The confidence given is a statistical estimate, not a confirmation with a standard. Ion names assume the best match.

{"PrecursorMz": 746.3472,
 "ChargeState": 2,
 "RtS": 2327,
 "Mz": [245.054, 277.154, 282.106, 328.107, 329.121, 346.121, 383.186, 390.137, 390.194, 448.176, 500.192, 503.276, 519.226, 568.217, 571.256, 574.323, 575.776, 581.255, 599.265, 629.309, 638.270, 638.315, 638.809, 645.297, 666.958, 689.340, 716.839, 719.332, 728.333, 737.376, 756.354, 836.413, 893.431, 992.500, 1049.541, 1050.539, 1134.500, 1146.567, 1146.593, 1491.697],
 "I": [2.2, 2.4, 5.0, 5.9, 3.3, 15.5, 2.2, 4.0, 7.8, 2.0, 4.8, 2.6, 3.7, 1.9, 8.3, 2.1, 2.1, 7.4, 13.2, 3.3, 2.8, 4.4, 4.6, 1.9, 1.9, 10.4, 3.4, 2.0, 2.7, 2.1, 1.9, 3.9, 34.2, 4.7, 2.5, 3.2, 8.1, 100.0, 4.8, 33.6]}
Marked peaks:
* 328.107 = b3-H2O
* 346.121 = b3
* 390.194 = y3
* 500.192 = b5
* 503.276 = y4
* 574.323 = y5
* 581.255 = b6-H2O
* 599.265 = b6
* 629.309 = y12-H2O²⁺
* 638.270 = b7-H2O
* 638.315 = y12²⁺
* 689.340 = y6
* 836.413 = y7
* 893.431 = y8
* 992.500 = y9
* 1049.541 = y10
* 1050.539 = y10+i
* 1146.567 = y11
* 1491.697 = prec
Assignment: ESEPGVGFDALNEK
Assignment confidence: confident, 99%
Chemical formula: C64H98N16O25; Theoretical neutral mass: 1490.6889 Da; Share of listed intensity explained: 79%; Bonds covered: 10 of 13; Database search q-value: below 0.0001

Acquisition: Protein cleavage by trypsin.